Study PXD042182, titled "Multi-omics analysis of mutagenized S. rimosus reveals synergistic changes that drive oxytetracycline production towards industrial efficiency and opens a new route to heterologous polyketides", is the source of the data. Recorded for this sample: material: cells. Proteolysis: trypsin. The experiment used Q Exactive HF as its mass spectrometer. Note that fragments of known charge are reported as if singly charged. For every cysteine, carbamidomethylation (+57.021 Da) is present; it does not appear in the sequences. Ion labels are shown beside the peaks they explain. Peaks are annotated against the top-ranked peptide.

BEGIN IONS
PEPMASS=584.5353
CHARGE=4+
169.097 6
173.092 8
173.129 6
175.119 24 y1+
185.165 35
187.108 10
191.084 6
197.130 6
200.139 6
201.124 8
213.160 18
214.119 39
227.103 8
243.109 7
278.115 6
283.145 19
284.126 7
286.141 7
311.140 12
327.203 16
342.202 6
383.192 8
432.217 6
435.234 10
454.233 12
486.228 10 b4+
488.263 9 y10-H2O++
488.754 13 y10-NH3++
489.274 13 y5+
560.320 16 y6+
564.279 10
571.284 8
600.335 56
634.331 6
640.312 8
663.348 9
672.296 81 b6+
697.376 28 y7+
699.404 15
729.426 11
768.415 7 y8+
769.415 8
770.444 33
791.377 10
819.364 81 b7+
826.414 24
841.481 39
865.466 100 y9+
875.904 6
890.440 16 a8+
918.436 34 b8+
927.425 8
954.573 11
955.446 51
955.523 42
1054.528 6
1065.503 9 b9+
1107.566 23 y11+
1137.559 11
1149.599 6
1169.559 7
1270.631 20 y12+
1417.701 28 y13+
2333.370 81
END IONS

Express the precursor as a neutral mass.
A neutral mass of 2334.112 Da follows from (m/z − 1.00728) × 4.

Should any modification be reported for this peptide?
None.

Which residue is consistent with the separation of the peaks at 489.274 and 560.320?
The distance between the peaks is 71.046, which fits the residue mass of alanine (A), 71.037.

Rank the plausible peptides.
1. VRDDADFVFYNQPAHASGAVR (confidence 99%)

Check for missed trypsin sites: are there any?
1, on the C-terminal side of R2.

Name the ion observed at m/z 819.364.
That peak, m/z 819.364, is b7+: the first 7 residues (VRDDADF), charge 1+.